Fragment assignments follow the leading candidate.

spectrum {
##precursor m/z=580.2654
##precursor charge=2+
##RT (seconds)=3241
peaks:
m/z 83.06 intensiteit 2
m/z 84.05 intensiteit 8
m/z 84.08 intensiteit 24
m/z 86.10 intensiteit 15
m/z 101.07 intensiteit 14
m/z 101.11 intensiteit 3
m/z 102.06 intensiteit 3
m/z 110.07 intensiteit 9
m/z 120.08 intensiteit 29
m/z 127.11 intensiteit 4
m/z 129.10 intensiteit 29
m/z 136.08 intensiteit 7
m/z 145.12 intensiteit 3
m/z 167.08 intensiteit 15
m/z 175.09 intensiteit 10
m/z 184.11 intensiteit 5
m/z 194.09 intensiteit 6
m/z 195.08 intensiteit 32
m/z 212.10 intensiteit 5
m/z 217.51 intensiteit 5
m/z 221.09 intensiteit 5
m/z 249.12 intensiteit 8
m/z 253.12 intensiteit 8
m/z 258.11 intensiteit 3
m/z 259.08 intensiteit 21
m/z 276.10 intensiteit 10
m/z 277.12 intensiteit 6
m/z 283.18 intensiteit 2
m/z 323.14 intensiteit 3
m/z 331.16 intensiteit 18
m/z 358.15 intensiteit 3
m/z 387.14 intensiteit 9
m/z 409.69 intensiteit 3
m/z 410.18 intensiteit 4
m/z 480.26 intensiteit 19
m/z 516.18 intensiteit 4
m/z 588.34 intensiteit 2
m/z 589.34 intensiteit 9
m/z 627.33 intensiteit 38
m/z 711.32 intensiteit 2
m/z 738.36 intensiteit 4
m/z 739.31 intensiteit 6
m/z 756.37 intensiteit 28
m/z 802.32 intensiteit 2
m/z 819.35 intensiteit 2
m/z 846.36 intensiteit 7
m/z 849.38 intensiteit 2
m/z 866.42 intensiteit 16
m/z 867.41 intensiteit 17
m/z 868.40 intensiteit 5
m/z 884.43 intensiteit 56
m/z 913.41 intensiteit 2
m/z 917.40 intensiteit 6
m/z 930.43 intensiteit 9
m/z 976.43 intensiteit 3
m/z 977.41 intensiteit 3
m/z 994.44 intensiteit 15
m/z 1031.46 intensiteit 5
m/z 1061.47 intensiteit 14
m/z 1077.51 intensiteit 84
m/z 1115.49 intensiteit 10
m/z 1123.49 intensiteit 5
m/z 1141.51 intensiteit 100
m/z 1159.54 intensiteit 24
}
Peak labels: {"y(7)": 884.43, "y(5)": 627.33, "imm(F)": 120.08, "y(6)": 756.37, "b(2)-NH3": 259.08, "y(4)": 480.26, "y(7)-NH3": 867.41, "y(7)-H2O": 866.42, "b(8)": 994.44, "a(1)": 101.07, "b(2)": 276.10, "b(3)-NH3": 387.14, "imm(E-H2O)": 84.05, "y(2)": 253.12, "b(2)-CH4SO": 212.10, "y(8)": 1031.46, "b(6)-NH3^2": 410.18, "b(4)-NH3": 516.18, "y(6)-H2O": 738.36, "b(8)-H2O": 976.43, "imm(E)": 102.06, "b(6)-H2O^2": 409.69, "b(8)-NH3": 977.41, "b(6)-NH3": 819.35}
Candidates, best first:
1. QM(ox)QEFRASF (0.99)
Modified residues: oxidation on M2; Matched intensity: 39%; Observed mass: 1158.516 Da

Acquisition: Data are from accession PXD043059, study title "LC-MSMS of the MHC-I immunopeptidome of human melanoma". Sample from Homo sapiens. Prep note: protease digestion skipped. Data were collected on orbitrap.